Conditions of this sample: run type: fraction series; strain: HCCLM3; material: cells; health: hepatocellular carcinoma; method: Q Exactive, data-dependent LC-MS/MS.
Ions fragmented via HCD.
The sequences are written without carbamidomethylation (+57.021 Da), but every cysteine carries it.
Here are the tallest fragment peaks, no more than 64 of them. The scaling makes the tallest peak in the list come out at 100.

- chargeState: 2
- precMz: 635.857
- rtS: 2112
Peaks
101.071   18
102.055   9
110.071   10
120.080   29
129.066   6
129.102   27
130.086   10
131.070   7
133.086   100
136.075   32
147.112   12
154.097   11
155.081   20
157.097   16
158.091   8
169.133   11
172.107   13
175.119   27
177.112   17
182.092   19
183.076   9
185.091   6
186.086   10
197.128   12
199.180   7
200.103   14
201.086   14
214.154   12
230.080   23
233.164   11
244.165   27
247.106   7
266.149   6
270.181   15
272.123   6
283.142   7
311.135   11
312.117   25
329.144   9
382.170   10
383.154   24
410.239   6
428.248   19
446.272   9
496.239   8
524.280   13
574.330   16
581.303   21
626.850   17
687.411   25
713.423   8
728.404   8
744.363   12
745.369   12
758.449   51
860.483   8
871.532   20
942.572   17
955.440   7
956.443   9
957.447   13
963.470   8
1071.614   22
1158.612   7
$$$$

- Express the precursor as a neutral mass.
  Evaluating 2 × (m/z − 1.00728) gives 1269.699 Da.

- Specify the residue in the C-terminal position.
  Arginine, i.e. R.

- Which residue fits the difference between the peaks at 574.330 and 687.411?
  Difference 113.081, in line with leucine or isoleucine (L/I) (residue mass 113.084).

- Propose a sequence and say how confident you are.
  QAEALALQASLR
P(correct): 0.99

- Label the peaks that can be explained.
  - 175.119: y1 +R
- 446.272: y4 +ASL
- 574.330: y5 +Q
- 687.411: y6 +L
- 758.449: y7 +A
- 871.532: y8 +L
- 942.572: y9 +A
- 1071.614: y10 +E
- 200.103: b2 +QA
- 329.144: b3 +E
- 158.091: y1-NH3
- 182.092: b2-H2O
- 183.076: b2-NH3
- 311.135: b3-H2O
- 312.117: b3-NH3
- 382.170: b4-H2O
- 383.154: b4-NH3
- 496.239: b5-NH3
- 101.071: a1
- 172.107: a2
- 626.850: prec-H2O^2
- 272.123: internal AEA
- 102.055: immonium E